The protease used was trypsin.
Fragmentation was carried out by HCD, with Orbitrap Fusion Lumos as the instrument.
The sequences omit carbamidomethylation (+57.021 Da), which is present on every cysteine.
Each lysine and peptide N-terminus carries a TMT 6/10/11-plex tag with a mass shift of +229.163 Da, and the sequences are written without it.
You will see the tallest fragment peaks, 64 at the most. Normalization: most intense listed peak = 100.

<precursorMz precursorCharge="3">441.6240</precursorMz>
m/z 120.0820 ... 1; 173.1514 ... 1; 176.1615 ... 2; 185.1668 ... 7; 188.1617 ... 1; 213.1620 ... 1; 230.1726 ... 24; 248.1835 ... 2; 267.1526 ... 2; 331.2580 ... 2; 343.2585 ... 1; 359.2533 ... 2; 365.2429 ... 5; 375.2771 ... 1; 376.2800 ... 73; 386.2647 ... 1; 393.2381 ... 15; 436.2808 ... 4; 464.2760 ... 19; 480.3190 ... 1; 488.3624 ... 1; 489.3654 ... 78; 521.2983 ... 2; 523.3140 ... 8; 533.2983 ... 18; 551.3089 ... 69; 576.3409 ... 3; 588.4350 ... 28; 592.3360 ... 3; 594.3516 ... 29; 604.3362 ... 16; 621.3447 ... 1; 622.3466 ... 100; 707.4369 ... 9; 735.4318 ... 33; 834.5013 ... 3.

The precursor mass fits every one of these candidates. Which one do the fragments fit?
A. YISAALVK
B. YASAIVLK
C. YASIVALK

Answer: B

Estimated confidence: 99%
Assignments:
185.1668  int IV-CO
213.1620  int IV
230.1726  cleaved tag
359.2533  y1-NH3
365.2429  a1
376.2800  y1
393.2381  b1
436.2808  a2
464.2760  b2
489.3654  y2
523.3140  a3
533.2983  b3-H2O
551.3089  b3
588.4350  y3
594.3516  a4
604.3362  b4-H2O
622.3466  b4
707.4369  a5
735.4318  b5
834.5013  b6